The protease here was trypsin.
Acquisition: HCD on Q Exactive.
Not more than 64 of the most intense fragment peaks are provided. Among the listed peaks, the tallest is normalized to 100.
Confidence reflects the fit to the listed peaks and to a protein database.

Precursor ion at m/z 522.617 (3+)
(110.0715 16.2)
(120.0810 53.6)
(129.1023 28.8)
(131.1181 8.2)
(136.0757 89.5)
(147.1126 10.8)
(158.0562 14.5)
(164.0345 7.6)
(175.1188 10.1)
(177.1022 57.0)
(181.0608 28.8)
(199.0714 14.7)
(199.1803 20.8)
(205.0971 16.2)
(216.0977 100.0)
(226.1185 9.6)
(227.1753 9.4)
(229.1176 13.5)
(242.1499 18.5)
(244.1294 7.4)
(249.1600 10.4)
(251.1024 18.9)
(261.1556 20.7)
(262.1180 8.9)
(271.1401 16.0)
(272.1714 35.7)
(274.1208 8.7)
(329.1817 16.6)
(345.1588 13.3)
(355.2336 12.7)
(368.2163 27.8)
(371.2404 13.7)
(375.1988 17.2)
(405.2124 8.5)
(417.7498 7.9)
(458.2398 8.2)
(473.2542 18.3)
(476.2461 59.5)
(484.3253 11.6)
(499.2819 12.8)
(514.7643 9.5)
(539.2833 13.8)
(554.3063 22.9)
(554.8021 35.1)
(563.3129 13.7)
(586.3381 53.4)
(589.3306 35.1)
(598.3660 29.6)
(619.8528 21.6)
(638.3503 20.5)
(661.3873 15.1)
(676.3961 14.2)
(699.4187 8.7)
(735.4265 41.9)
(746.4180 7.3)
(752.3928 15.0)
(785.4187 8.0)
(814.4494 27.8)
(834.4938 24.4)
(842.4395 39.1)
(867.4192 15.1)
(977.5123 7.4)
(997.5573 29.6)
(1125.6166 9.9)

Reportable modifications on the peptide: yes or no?
Yes, the peptide bears carbamidomethylation on C2.

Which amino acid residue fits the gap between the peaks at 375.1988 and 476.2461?
The step is 101.0473; threonine (T) has residue mass 101.0477 and matches it.

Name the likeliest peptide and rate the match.
- KC[Carbamidomethyl]LALLDYLTNNK, near certain, 99%

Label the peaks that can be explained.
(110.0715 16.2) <n/a>
(120.0810 53.6) <n/a>
(129.1023 28.8) <y(1)-H2O>
(131.1181 8.2) <n/a>
(136.0757 89.5) <Y immonium>
(147.1126 10.8) <y(1)>
(158.0562 14.5) <n/a>
(164.0345 7.6) <n/a>
(175.1188 10.1) <n/a>
(177.1022 57.0) <n/a>
(181.0608 28.8) <n/a>
(199.0714 14.7) <n/a>
(199.1803 20.8) <n/a>
(205.0971 16.2) <n/a>
(216.0977 100.0) <n/a>
(226.1185 9.6) <n/a>
(227.1753 9.4) <n/a>
(229.1176 13.5) <n/a>
(242.1499 18.5) <n/a>
(244.1294 7.4) <y(2)-NH3>
(249.1600 10.4) <n/a>
(251.1024 18.9) <n/a>
(261.1556 20.7) <y(2)>
(262.1180 8.9) <n/a>
(271.1401 16.0) <n/a>
(272.1714 35.7) <n/a>
(274.1208 8.7) <n/a>
(329.1817 16.6) <int. LTN>
(345.1588 13.3) <int. C[Carbamidomethyl]LA>
(355.2336 12.7) <n/a>
(368.2163 27.8) <n/a>
(371.2404 13.7) <n/a>
(375.1988 17.2) <y(3)>
(405.2124 8.5) <n/a>
(417.7498 7.9) <n/a>
(458.2398 8.2) <y(4)-H2O>
(473.2542 18.3) <b(4)>
(476.2461 59.5) <y(4)>
(484.3253 11.6) <n/a>
(499.2819 12.8) <n/a>
(514.7643 9.5) <n/a>
(539.2833 13.8) <n/a>
(554.3063 22.9) <n/a>
(554.8021 35.1) <n/a>
(563.3129 13.7) <n/a>
(586.3381 53.4) <b(5)>
(589.3306 35.1) <y(5)>
(598.3660 29.6) <n/a>
(619.8528 21.6) <n/a>
(638.3503 20.5) <n/a>
(661.3873 15.1) <n/a>
(676.3961 14.2) <n/a>
(699.4187 8.7) <b(6)>
(735.4265 41.9) <n/a>
(746.4180 7.3) <n/a>
(752.3928 15.0) <y(6)>
(785.4187 8.0) <n/a>
(814.4494 27.8) <b(7)>
(834.4938 24.4) <n/a>
(842.4395 39.1) <n/a>
(867.4192 15.1) <y(7)>
(977.5123 7.4) <b(8)>
(997.5573 29.6) <n/a>
(1125.6166 9.9) <n/a>

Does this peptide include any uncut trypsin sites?
Missed cleavages: 1; C-terminal to K1.

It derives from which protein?
Vitellogenin (NEMVEDRAFT_v1g205229, A7S177), residues 47 to 59.

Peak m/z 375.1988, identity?
That peak, m/z 375.1988, is y(3): the last 3 residues (NNK), charge 1+.

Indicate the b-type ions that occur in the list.
b4, b5, b6, b7 and b8.